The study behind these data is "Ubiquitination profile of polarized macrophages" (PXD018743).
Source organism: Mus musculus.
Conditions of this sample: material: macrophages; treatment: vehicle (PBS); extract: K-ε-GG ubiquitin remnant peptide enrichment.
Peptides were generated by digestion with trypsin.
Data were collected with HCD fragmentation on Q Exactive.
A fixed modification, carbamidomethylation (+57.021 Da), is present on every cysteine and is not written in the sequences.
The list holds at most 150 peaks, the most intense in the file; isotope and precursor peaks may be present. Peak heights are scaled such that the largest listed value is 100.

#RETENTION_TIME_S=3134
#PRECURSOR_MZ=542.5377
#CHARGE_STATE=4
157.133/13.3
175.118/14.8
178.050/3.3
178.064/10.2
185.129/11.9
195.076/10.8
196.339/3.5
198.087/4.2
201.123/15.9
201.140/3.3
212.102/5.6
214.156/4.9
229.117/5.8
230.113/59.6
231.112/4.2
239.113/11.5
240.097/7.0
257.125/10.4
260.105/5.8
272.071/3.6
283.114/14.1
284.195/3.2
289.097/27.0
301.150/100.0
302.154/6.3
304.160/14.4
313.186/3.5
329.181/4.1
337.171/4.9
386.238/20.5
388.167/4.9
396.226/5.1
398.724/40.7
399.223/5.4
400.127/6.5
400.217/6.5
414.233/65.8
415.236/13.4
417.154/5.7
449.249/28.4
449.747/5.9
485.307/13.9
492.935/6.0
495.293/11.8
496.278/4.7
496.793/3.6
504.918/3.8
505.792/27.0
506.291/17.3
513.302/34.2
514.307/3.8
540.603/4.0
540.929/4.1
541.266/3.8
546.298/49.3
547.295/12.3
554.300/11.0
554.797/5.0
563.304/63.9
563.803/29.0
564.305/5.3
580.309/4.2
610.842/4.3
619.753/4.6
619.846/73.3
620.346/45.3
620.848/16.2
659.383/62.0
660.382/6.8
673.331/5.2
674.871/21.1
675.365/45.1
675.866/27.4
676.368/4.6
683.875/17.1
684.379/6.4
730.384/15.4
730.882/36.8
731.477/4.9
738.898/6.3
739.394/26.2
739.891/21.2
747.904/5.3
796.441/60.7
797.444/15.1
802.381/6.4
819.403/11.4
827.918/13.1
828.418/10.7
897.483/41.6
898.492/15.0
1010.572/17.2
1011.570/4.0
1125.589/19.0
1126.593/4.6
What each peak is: 175.118 is y1; 304.160 is y2; 546.298 is y3; 659.383 is y4; 796.441 is y5; 398.724 is y5(2+); 897.483 is y6; 449.249 is y6(2+); 1010.572 is y7; 505.792 is y7(2+); 1125.589 is y8; 563.304 is y8(2+); 619.846 is y9(2+); 683.875 is y10(2+); 747.904 is y11(2+); 827.918 is y12(2+); 230.113 is b2; 301.150 is b3; 414.233 is b4; 513.302 is b5; 673.331 is b6; 554.300 is y8-18(2+); 610.842 is y9-18(2+); 674.871 is y10-18(2+); 675.365 is y10-17(2+); 738.898 is y11-18(2+); 739.394 is y11-17(2+); 819.403 is y12-17(2+); 212.102 is b2-18; 396.226 is b4-18; 495.293 is b5-18; 496.278 is b5-17; 386.238 is a4; 485.307 is a5; 157.133 is int AI-28; 185.129 is int AI; 201.123 is int LD-28; 229.117 is int LD; 239.113 is int TH; 257.125 is int QQ; 260.105 is int VC; 284.195 is int AIV; 289.097 is int CQ; 313.186 is int QAI; 388.167 is int VCQ; 417.154 is int CQQ; 302.154 is b3 13C; 399.223 is y5(2+) 13C; 415.236 is b4 13C; 449.747 is y6(2+) 13C; 506.291 is y7(2+) 13C; 514.307 is b5 13C; 554.797 is y8-18(2+) 13C; 563.803 is y8(2+) 13C; 564.305 is y8(2+) 13C2; 620.346 is y9(2+) 13C; 620.848 is y9(2+) 13C2; 660.382 is y4 13C; 675.866 is y10-17(2+) 13C; 676.368 is y10-17(2+) 13C2; 684.379 is y10(2+) 13C; 739.891 is y11-17(2+) 13C; 797.444 is y5 13C; 828.418 is y12(2+) 13C; 898.492 is y6 13C; 1011.570 is y7 13C; 1126.593 is y8 13C
Leading candidate: TQAIVCQQLDLTHLK(+114.04)ER, 0.99
Mods: a diglycine remnant of ubiquitin on K15 | Chemical formula: C91H155N29O30S | Error: +0.1 ppm | Intensity explained: 87% | Bonds covered: 15 of 16 | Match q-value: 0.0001 | Organism: Mus musculus | Order not fixed by the main ion series: T1-Q2